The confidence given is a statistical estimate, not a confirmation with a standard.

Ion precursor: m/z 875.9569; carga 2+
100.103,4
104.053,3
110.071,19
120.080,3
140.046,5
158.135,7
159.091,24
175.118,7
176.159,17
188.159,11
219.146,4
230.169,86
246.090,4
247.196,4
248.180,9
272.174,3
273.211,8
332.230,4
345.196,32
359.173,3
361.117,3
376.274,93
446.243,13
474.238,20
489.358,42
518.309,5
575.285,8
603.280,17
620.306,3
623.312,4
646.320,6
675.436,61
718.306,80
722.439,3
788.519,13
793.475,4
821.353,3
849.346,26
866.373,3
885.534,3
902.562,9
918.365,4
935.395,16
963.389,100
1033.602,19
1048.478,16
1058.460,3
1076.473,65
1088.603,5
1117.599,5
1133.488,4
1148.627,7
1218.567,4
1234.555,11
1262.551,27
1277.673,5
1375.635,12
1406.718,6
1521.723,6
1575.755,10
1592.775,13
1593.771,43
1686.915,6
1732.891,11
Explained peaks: 376.274: y1; 489.358: y2; 675.436: y3; 788.519: y4; 902.562: y5; 1033.602: y6; 1148.627: y7; 1277.673: y8; 1406.718: y9; 345.196: b1; 474.238: b2; 603.280: b3; 718.306: b4; 849.346: b5; 963.389: b6; 1076.473: b7; 1262.551: b8; 1375.635: b9; 885.534: y5-NH3; 1058.460: b7-H2O; 446.243: a2; 575.285: a3; 821.353: a5; 935.395: a6; 1048.478: a7; 1234.555: a8; 246.090: internal MN; 359.173: internal MNI; 361.117: internal DMN; 104.053: Imm-M; 159.091: Imm-W; 230.169: intact tag
Suggested sequence: (tmt)-DEEDMNIWIK(tmt)
Certainty: 0.99
Modified residues: a TMT 6/10/11-plex tag on the N-terminus and a TMT 6/10/11-plex tag on K10
Molecular formula: C72[13C]8H125N15[15N]2O24S
Monoisotopic mass: 1749.9013 Da
Precursor mass error: -1.2 ppm
Share of listed intensity explained: 77%
Bond coverage: 9 of 9
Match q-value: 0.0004
Protein match: Spectrin beta chain (NEMVEDRAFT_v1g165235, A7S1C0)
Species: Nematostella vectensis
Observed mass: 1749.899 Da
Order taken from the database: none

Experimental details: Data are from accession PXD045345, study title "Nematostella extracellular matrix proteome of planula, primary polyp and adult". Species sampled: Nematostella vectensis. Experimental condition: material: decellularized mesoglea (extracellular matrix). The sample was digested using trypsin. What were the spectra measured on? Q Exactive.